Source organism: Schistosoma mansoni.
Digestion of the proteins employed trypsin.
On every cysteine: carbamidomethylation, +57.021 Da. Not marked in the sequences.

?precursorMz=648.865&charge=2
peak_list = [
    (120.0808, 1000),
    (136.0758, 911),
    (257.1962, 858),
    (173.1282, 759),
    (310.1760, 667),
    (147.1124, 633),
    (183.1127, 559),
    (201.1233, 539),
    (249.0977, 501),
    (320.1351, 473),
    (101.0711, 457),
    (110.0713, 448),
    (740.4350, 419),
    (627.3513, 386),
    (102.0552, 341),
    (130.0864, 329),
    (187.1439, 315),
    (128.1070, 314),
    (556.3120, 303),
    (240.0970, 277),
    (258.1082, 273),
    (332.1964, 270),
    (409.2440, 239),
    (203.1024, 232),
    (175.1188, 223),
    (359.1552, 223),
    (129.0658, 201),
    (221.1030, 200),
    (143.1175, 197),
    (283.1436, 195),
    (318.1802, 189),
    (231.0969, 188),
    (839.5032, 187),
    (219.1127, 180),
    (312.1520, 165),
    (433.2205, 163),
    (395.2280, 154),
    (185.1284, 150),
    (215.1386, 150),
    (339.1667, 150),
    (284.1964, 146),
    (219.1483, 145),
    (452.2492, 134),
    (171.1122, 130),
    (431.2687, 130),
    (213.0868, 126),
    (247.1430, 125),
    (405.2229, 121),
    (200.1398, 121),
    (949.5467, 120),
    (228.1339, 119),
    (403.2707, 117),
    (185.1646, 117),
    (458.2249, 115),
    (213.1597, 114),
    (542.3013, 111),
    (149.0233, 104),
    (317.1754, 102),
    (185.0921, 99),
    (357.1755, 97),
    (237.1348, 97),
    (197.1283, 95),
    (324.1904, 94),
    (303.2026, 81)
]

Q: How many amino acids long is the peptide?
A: Peptide length = 11 residues.

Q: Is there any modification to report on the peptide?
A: No reportable modification.

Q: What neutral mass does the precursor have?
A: The neutral mass is 1295.715 Da, from (m/z − 1.00728) × 2.

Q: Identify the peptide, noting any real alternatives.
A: VTEQVLAFVYK
Probability: 0.99

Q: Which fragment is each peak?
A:
101.0711: immonium Q
102.0552: immonium E
120.0808: immonium F
130.0864: y1-NH3
136.0758: immonium Y
147.1124: y1
173.1282: a2
183.1127: b2-H2O
185.1284: int. LA
185.1646: int. VL-CO
200.1398: int. QV-CO
201.1233: b2
203.1024: int. TE-CO
213.0868: int. TE-H2O
213.1597: int. VL
219.1127: int. AF
219.1483: int. FV-CO
228.1339: int. QV
231.0969: int. TE
240.0970: int. EQ-H2O
247.1430: int. FV
258.1082: int. EQ
284.1964: int. VLA
310.1760: y2
312.1520: b3-H2O
318.1802: int. AFV
332.1964: int. LAF
339.1667: int. EQV-H2O
357.1755: int. EQV
359.1552: int. TEQ
409.2440: y3
431.2687: int. VLAF
458.2249: b4
556.3120: y4
627.3513: y5
740.4350: y6
839.5032: y7

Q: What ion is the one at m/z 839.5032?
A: The m/z 839.5032 peak is y7, meaning the last 7 residues (VLAFVYK), charge 1+.